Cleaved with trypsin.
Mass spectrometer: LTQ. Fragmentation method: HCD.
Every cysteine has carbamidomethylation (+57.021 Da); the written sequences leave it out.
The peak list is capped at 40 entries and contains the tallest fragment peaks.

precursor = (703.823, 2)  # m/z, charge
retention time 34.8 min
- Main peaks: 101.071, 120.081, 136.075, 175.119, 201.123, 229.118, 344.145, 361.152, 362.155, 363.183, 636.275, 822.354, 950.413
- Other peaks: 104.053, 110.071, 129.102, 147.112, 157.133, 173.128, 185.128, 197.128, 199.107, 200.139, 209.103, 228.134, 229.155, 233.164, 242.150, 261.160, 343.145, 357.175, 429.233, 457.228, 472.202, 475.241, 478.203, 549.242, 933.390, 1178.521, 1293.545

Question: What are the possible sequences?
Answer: IDDLQWSADGMR (99%)

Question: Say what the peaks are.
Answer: b3 (344.15); y7 (822.35); y6 (636.28); y3 (363.18); y8 (950.41); a2 (201.12); imm(Q) (101.07); y1 (175.12); b2 (229.12); internal LQ (242.15); a4 (429.23); y5 (549.24); y8-NH3 (933.39); y10 (1178.52); b4 (457.23); y4 (478.20); internal DLQ (357.18); imm(M) (104.05); y11 (1293.55); internal DDLQ (472.20)